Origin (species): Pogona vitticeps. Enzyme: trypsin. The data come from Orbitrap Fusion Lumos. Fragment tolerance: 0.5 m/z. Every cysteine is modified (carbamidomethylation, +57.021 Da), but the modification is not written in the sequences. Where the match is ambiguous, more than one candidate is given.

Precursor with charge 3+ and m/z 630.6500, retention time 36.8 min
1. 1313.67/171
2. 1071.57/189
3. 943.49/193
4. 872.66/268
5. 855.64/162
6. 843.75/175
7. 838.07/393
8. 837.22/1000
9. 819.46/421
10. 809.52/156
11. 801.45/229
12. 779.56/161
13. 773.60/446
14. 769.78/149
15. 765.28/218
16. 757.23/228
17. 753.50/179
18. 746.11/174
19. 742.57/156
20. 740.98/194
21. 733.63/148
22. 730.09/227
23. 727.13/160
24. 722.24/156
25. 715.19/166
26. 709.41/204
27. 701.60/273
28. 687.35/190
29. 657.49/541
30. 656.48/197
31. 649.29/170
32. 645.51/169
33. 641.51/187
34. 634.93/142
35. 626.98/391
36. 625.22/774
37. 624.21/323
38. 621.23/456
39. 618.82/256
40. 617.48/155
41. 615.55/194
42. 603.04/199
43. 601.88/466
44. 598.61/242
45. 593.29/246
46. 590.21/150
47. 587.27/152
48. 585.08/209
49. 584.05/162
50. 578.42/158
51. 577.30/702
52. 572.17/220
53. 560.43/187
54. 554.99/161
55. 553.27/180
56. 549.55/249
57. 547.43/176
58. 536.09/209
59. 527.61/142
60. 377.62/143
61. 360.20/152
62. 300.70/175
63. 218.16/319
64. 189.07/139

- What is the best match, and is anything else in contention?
  SEKERIEAQNQPFDAK [0.99]

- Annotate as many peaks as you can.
  - y2, 218.16
- y5, 577.30
- y7, 819.46
- y13++, 773.60
- y15+++, 601.88
- b8, 943.49
- b9, 1071.57
- b10++, 593.29
- b11, 1313.67
- b11++, 657.49
- b13++, 779.56
- b14++, 837.22
- y6-H2O, 687.35
- y7-H2O, 801.45
- a2, 189.07
- b15++ or b7, 872.66
- y5 isotope, 578.42

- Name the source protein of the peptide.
  Myosin-3 (LOC110075072, A0ABM5FM89), residues 53 to 68.

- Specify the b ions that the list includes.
  b8, b9, b10, b11, b13 and b14.

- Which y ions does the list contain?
  y2, y5, y7, y13 and y15.

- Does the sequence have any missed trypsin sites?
  2, C-terminal to K3 and R5.